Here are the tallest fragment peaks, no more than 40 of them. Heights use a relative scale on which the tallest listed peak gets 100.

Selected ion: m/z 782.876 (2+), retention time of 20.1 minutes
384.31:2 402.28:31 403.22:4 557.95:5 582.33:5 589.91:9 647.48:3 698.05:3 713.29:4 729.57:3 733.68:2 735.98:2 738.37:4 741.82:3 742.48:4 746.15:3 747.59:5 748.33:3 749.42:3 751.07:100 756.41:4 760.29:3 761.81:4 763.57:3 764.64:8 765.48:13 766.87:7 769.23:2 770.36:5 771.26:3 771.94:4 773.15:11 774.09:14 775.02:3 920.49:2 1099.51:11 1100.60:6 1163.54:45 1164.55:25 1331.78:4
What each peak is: 384.31 is y_4-H2O | 402.28 is y_4 | 403.22 is y_4 isotope | 589.91 is y_10++ | 647.48 is y_11++ | 698.05 is y_12++ | 774.09 is p-H2O++ | 1163.54 is b_9 | 1164.55 is b_9 isotope | 1331.78 is b_11
Sequence: (+57.02)-LTDC(+57.02)VVM(+15.99)RDPASK [tentative, 40%] or something unlisted [tentative, 60%]

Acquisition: In terms of species, the sample is from Rattus norvegicus. Digestion of the proteins employed trypsin. Spectra were recorded on LTQ Orbitrap Elite using CID fragmentation. Fragment tolerance: 0.5 m/z.